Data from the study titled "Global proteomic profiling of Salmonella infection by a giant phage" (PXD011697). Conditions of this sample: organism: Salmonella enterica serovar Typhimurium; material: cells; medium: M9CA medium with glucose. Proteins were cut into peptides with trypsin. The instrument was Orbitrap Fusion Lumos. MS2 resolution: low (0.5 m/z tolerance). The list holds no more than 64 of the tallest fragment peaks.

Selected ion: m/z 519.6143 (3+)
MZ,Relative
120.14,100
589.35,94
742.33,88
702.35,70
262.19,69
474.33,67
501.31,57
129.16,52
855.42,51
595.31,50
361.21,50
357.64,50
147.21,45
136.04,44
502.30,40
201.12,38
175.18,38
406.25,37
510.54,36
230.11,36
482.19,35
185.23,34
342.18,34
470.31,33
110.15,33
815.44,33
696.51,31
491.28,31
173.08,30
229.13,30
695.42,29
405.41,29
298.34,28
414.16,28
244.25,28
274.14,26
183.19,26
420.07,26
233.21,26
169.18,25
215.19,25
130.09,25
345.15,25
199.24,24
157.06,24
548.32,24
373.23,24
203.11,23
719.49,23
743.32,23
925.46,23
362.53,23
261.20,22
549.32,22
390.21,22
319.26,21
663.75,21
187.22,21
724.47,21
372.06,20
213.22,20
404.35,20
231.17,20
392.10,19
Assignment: TENHLFLLDLVDK 0.99
PTMs: none
Molecular formula: C71H113N17O22
Mass error: -2.3 ppm
Intensity explained: 44%
Neutral mass: 1555.821 Da
Ions assigned: y1 (147.21) | y2 (262.19) | y3 (361.21) | y4 (474.33) | y5 (589.35) | y6 (702.35) | y7 (815.44) | y11^2 (663.75) | b3 (345.15) | b4 (482.19) | b5 (595.31) | b5^2 (298.34) | b6 (742.33) | b7 (855.42) | y1-H2O (129.16) | y12-H2O^2 (719.49) | a2 (203.11) | H immonium (110.15) | F immonium (120.14) | b6 M+1 (743.32)